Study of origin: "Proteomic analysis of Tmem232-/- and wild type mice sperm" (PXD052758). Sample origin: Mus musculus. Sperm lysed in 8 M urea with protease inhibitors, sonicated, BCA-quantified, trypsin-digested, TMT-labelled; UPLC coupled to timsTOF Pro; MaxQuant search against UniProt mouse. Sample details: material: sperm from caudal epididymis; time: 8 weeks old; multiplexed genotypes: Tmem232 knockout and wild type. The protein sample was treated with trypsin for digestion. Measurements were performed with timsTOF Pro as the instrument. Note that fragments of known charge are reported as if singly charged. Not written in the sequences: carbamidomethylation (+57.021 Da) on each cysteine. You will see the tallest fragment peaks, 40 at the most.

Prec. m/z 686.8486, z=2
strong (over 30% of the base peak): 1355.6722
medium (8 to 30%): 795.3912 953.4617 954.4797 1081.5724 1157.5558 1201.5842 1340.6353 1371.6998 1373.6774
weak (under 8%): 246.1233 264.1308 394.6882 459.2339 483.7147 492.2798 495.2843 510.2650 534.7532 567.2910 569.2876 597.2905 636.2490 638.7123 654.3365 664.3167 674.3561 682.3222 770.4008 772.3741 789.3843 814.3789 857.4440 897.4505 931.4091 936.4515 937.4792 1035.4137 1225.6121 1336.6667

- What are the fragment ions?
  567.2910,y4+
682.3222,y5+ +D
795.3912,y6+ +I
953.4617,y8+ +GT
1081.5724,y9+ +K
483.7147,b8++
664.3167,y5-H2O+
936.4515,y8-NH3+
459.2339,b4-H2O+
674.3561,b6-NH3+
789.3843,b7-NH3+
264.1308,a2+

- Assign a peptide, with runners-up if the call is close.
  1. QYKGTIDCFLK (99%)

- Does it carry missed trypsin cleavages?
  No cut occurred after K3, so the count is 1.

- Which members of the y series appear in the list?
  y4, y5, y6, y8 and y9.

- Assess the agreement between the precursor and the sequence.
  Since the calculated m/z is 686.8501, the error works out to -2.2 ppm.

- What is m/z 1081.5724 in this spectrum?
  m/z 1081.5724 represents y9+, namely the last 9 residues (KGTIDCFLK), charge 1+.